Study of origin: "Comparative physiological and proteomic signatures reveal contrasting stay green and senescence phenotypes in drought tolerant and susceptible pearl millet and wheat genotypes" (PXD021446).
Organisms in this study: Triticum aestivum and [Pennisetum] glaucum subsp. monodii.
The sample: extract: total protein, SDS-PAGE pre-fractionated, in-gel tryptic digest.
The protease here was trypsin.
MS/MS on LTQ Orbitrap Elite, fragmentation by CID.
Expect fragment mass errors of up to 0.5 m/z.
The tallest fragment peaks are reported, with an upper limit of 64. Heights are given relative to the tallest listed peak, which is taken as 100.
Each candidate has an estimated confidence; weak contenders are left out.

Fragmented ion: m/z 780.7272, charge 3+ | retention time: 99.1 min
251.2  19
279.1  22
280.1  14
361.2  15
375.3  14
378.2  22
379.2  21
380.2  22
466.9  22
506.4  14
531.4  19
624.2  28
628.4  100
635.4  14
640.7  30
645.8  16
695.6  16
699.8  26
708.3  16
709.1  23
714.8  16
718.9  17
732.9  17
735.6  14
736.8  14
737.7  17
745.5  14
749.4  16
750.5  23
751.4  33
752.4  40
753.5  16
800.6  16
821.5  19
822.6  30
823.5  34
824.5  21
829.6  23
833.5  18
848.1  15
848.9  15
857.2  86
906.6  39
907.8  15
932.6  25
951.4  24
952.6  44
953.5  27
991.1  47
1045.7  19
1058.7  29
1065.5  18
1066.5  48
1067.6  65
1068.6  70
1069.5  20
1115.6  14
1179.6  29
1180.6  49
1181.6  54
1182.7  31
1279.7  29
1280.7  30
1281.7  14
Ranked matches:
  K(carb)DLYGNVVLSGGSTMFPGIADR - 35%
Measured neutral mass: 2339.160 Da
Fragment annotation:
361.2  y3
466.9  b8 2+
531.4  y5
624.2  b12 2+
628.4  y6
709.1  b14-H2O 2+
833.5  b7
848.1  b16-H2O 2+
857.2  b16 2+
906.6  y8
932.6  b8
1045.7  b9
1115.6  b10-NH3